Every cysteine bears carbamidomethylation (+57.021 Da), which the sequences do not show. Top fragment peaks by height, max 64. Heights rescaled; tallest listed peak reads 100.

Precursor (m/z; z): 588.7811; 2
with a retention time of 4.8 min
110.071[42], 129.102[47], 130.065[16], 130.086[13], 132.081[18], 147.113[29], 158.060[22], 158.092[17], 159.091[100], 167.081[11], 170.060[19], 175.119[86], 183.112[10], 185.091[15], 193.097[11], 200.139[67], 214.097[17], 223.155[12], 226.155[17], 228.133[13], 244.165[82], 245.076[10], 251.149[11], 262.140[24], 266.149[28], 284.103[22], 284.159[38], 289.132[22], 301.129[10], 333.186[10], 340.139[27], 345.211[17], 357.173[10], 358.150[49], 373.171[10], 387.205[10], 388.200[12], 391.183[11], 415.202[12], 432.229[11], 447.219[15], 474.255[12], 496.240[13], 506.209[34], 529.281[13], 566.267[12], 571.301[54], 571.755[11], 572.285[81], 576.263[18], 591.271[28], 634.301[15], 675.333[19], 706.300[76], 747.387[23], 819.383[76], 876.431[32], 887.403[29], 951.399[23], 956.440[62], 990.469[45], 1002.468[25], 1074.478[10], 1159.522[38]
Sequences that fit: {"WNELKDEDK": "99%"}
Chemical formula: C51H77N13O19; Monoisotopic mass: 1175.5459 Da; Error: +1.5 ppm; Observed mass: 1175.548 Da; Order not fixed by the main ion series: none
Labelled peaks: [(159.091, "imm(W)"), (129.102, "y1-H2O"), (990.469, "y8"), (506.209, "y4"), (876.431, "y7"), (147.113, "y1"), (262.140, "y2"), (747.387, "y6"), (284.103, "b2-NH3"), (634.301, "y5"), (130.086, "y1-NH3"), (391.183, "y3"), (373.171, "y3-H2O"), (301.129, "b2"), (357.173, "int NEL")]

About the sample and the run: Proteins were subjected to digestion with trypsin. The mass spectrometer was Orbitrap Fusion Lumos.